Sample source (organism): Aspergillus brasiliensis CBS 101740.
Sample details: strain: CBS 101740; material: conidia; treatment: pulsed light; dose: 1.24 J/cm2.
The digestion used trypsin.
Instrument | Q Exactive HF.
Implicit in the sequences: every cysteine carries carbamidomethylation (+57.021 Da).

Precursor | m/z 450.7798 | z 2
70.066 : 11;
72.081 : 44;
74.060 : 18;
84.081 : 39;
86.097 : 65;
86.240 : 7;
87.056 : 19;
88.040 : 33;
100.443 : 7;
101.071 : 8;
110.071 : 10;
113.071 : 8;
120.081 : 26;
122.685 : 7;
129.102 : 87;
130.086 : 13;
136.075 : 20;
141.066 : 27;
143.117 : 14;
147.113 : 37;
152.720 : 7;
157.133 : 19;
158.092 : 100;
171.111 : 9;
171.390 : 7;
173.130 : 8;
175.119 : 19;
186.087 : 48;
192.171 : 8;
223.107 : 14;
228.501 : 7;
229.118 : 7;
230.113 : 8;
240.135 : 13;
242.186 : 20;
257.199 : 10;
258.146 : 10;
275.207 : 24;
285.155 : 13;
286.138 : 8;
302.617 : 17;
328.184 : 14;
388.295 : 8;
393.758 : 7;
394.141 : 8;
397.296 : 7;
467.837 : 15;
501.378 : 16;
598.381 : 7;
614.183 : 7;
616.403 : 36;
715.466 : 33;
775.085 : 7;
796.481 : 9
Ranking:
#1 NAVDLLKK [high, 99%]
Modified residues: none
Monoisotopic mass: 899.5440 Da
Mass error: +1.1 ppm
Intensity explained: 68%
Backbone bonds with an ion: 7 of 7
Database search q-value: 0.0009
Taxon: Aspergillus brasiliensis
Identified fragments:
ion	m/z
immonium V	72.081
immonium K-NH3	84.081
immonium L/I	86.097
a1	87.056
immonium D	88.040
y1-H2O	129.102
y1-NH3	130.086
internal AV-CO	143.117
y1	147.113
a2	158.092
internal AV	171.111
b2	186.087
internal DL	229.118
internal LK	242.186
y2-H2O	257.199
y2	275.207
b3	285.155
internal AVD	286.138
internal VDL	328.184
y3	388.295
y7²⁺	393.758
y4	501.378
y5-H2O	598.381
y5	616.403
y6	715.466